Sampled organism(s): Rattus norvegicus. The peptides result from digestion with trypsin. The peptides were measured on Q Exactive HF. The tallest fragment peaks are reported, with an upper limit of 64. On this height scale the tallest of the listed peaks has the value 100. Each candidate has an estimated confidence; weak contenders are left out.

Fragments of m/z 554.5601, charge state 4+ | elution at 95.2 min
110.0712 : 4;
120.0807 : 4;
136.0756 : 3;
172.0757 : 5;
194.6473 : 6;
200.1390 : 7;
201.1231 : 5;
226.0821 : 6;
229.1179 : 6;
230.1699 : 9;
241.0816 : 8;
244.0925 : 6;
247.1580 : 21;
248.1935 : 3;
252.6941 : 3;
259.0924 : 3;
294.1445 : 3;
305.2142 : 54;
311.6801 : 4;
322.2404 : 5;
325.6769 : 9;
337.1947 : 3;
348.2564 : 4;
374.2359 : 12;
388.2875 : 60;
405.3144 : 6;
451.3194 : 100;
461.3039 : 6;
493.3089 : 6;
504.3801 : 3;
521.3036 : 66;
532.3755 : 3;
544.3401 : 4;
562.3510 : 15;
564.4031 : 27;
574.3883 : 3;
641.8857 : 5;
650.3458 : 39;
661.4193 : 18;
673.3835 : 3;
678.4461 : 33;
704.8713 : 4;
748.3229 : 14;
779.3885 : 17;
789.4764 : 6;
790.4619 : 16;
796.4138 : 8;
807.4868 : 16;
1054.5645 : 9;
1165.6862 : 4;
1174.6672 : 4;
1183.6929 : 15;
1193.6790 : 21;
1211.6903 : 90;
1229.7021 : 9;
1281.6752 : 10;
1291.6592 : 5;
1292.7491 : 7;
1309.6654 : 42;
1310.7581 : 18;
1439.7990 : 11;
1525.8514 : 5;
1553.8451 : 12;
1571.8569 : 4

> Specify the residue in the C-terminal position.
K, lysine.

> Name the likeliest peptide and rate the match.
(tmtpro)-S(ph)FEEK(tmtpro)VENLK(tmtpro) (confidence 99%)

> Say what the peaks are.
immonium F 120.0807; internal VE-CO 201.1231; internal EN-H2O 226.0821; internal VE 229.1179; internal EE-H2O 241.0816; internal EN 244.0925; internal EE 259.0924; intact tag 305.2142; y(1) 451.3194; internal K(tmtpro)V-CO 504.3801; b(2)-H3PO4 521.3036; internal K(tmtpro)V 532.3755; internal EK(tmtpro)-H2O 544.3401; internal EK(tmtpro) 562.3510; y(2) 564.4031; b(3)-H3PO4 650.3458; y(3)-NH3 661.4193; y(3) 678.4461; b(6)++ 704.8713; b(3) 748.3229; b(4)-H3PO4 779.3885; y(4)-H2O 789.4764; y(4)-NH3 790.4619; y(4) 807.4868; b(5)-H3PO4 1211.6903; a(5) 1281.6752; b(5)-H2O 1291.6592; b(5) 1309.6654; b(6)-H3PO4 1310.7581; b(7)-H3PO4 1439.7990; b(8)-H3PO4 1553.8451

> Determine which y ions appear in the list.
y1, y2, y3 and y4.

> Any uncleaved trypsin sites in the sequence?
It contains 1, located after K5.